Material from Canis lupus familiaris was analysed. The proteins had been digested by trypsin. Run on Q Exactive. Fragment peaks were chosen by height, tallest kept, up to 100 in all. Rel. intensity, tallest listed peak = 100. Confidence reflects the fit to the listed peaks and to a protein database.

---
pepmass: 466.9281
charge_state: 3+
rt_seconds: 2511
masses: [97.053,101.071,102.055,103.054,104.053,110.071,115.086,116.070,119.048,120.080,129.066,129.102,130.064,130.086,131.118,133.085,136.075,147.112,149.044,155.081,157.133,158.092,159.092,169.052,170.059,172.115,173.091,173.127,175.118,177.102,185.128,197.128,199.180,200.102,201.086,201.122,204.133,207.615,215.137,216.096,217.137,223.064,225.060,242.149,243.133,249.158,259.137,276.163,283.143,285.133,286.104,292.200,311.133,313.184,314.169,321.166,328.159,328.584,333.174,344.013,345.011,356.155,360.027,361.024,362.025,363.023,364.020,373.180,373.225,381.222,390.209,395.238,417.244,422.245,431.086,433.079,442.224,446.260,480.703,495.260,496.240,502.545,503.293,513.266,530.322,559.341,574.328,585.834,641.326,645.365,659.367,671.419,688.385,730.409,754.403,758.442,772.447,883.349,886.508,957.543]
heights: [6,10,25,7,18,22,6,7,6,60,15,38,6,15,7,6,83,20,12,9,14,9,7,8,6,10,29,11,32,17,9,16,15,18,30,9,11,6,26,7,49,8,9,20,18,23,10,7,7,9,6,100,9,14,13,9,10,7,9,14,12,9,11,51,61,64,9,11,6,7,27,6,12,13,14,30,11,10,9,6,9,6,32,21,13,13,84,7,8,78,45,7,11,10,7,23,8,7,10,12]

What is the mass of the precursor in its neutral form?
1397.762 Da, the result of (m/z minus 1.00728) times 3.

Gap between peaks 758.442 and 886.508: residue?
The distance between the peaks is 128.066, which fits the residue mass of glutamine (Q), 128.059.

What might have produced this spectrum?
AELQAQLAALNTR - 99%

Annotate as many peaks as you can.
101.071  immonium Q
102.055  immonium E
158.092  y1-NH3
173.091  a2
175.118  y1
201.086  b2
259.137  y2-NH3
276.163  y2
313.184  LQA internal
314.169  b3
328.159  QAQ internal
373.180  y3-NH3
390.209  y3
442.224  b4
495.260  b5-H2O
496.240  b5-NH3
503.293  y4
513.266  b5
574.328  y5
641.326  b6
645.365  y6
754.403  b7
758.442  y7
886.508  y8
957.543  y9

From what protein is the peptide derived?
Golgin A3 (GOLGA3, A0A8C0PBI3), residues 426 to 438.

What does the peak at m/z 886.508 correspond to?
That peak, m/z 886.508, is y8: the last 8 residues (QLAALNTR), charge 1+.